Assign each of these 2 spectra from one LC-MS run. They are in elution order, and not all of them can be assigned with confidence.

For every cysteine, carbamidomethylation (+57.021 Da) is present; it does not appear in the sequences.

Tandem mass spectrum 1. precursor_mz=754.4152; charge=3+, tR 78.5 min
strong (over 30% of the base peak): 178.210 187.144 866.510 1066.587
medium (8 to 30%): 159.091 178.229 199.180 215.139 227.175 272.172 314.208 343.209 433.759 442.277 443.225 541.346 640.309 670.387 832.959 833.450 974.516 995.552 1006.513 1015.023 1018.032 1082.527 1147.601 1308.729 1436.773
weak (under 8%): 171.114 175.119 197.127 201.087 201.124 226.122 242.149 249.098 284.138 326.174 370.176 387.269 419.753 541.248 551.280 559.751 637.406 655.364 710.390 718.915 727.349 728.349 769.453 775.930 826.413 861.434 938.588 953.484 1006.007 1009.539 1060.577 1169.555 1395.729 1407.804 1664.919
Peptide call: ILSPWGAEVK[GG]AEPVEVVAPR, near certain, 99%
Mass error: +1.0 ppm
Matched intensity: 61%
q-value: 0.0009
Protein match: Poly [ADP-ribose] polymerase 1 (PARP1, P09874)
Specificity: one end was not made by the enzyme
Annotation: imm(W) at 159.091, internal VA at 171.114, y1 at 175.119, internal PV at 197.127, a2 at 199.180, internal AE at 201.087, internal LS at 201.124, b2 at 227.175, y2 at 272.172, internal PW at 284.138, b3 at 314.208, internal EPV at 326.174, y3 at 343.209, y8^2+ at 433.759, y4 at 442.277, internal K[GG]AE at 443.225, y5 at 541.346, internal PWGAEV at 640.309, y6 at 670.387, y7 at 769.453, y15^2+ at 832.959, y8 at 866.510, y17^2+ at 974.516, y9 at 995.552, y18^2+ at 1018.032, y10 at 1066.587, y11 at 1308.729, b12 at 1395.729, y12 at 1407.804

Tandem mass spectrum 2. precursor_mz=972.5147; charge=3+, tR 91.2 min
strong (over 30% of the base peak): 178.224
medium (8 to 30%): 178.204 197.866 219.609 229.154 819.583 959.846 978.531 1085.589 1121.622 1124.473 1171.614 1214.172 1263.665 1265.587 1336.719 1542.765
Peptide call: N[Deamidated]GAFVNAATLGAQETPLHLVALYSSK[GG]K, toss-up, 50%; else NGAFVN[Deamidated]AATLGAQETPLHLVALYSSK[GG]K, long shot, 5%
Annotation (first sequence): y17^2+ at 978.531, y19^2+ at 1085.589, y24^2+ at 1336.719

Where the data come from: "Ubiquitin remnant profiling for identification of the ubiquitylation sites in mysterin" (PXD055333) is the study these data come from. Organism(s): Homo sapiens. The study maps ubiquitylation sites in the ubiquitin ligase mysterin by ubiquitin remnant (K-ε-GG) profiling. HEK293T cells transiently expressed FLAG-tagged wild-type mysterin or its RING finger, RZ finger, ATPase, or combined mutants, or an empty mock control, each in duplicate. Recorded for this sample: strain: HEK293T; material: cells; genotype: mysterin RING finger and ATPase mutant (H4014N/K2426A/K2775A) overexpression; extract: K-ε-GG ubiquitin remnant peptide enrichment. The proteins were cleaved with trypsin. Acquisition details: instrument Orbitrap Fusion Lumos, fragmentation HCD.